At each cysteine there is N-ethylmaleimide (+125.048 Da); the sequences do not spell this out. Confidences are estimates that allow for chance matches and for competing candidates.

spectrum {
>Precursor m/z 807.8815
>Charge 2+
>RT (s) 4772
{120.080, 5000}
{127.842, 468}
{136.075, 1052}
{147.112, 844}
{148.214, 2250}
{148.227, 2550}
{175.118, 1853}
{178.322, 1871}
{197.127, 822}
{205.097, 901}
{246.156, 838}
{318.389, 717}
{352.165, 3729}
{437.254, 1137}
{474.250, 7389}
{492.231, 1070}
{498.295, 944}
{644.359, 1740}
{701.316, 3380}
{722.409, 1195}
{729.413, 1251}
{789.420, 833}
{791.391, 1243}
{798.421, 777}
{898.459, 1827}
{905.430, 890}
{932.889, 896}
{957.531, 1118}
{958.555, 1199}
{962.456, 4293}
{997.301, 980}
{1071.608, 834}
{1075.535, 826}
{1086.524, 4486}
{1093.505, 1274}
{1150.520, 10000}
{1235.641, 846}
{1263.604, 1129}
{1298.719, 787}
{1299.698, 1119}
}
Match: FGFIGMGNM[Oxidation]GLPMAR - 0.99
PTMs: oxidation on M9
Elemental formula: C71H111N19O18S3
Calculated mass: 1613.7517 Da
Matched intensity: 61%
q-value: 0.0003
Order taken from the database: F1-G2, G10-L11, P12-M13
Ion assignments: 1150.520 y11, 474.250 y4, 120.080 immonium F, 1086.524 y11-64, 962.456 y9, 352.165 b3, 175.118 y1, 898.459 y9-64, 644.359 y6, 1093.505 y10, 791.391 y7, 1263.604 y12, 205.097 b2, 905.430 y8, 246.156 y2

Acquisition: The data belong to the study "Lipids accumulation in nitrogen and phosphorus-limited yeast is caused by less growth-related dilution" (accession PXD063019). Species in the dataset: Yarrowia lipolytica and Rhodotorula toruloides. Sample conditions: strain: IFO0880; material: cells; method: label-free data-dependent acquisition, Orbitrap Fusion Lumos. Proteins were proteolysed with trypsin. Acquired with HCD fragmentation.